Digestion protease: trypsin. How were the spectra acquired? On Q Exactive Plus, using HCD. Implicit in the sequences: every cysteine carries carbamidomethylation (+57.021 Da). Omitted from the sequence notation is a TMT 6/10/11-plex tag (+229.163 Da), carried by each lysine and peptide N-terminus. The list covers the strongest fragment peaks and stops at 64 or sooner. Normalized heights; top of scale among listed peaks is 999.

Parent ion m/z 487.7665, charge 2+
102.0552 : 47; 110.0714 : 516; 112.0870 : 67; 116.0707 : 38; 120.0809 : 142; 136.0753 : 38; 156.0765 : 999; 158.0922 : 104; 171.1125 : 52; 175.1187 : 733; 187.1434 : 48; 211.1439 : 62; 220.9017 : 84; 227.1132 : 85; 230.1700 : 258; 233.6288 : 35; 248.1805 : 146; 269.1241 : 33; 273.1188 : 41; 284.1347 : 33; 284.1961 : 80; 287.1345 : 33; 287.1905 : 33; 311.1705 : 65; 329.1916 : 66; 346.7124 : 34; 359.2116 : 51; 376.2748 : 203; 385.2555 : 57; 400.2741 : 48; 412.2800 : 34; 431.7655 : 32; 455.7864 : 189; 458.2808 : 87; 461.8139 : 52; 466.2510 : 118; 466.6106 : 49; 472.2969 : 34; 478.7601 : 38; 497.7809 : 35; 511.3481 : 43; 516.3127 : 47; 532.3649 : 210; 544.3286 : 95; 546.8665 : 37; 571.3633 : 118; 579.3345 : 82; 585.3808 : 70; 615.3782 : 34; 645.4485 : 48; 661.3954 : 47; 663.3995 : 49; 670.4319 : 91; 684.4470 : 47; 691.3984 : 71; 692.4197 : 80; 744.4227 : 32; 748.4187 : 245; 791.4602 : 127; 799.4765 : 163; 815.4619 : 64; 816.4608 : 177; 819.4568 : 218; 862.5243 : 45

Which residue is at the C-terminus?
Histidine, i.e. H.

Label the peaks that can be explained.
156.08 [y(1)]; 227.11 [y(2)]; 284.13 [y(3)]; 287.19 [b(1)]; 400.27 [b(2)]; 544.33 [b(4)]; 691.40 [b(5)]; 748.42 [b(6)]; 819.46 [b(7)]; 663.40 [a(5)]; 791.46 [a(7)]; 478.76 [parent-H2O++]; 110.07 [imm(H)]; 120.08 [imm(F)]; 230.17 [cleaved tag]

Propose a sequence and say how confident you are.
1) GLSGFGAH (prob. 0.99)

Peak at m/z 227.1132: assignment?
What appears at m/z 227.1132 is y(2), namely the last 2 residues (AH), charge 1+.